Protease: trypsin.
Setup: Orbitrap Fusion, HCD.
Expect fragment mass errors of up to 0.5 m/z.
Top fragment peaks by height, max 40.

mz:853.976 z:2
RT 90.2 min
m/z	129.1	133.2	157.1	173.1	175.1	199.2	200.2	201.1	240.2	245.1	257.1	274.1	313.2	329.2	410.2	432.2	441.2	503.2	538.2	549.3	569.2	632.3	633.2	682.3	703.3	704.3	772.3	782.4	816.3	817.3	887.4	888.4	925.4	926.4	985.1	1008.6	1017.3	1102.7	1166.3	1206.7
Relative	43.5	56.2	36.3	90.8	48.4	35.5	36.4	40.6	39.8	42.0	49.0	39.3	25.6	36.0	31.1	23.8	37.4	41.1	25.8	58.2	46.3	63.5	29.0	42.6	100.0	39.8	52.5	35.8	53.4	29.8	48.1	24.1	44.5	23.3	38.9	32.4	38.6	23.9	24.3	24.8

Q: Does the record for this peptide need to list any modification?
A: No, nothing to report.

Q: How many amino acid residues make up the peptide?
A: Its length is 15 residues.

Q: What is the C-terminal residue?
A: L/I (leucine or isoleucine).

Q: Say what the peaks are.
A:
m/z 245.1: y2+ +IL
m/z 782.4: y7+
m/z 313.2: b3+ +AIQ
m/z 441.2: b4+ +Q
m/z 569.2: b5+ +Q
m/z 682.3: b6+ +I
m/z 925.4: b8+ +EN
m/z 1206.7: b11+ +PLA
m/z 157.1: a2+
m/z 926.4: b8+ 13C

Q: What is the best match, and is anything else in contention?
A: AIQQQIENPLAQQIL
Confidence in the match: 99%
Lower-ranked matches: none

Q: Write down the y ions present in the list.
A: y2 and y7.

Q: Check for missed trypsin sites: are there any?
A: None.

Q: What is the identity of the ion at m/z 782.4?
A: The ion y7+ accounts for m/z 782.4: the last 7 residues (PLAQQIL), charge 1+.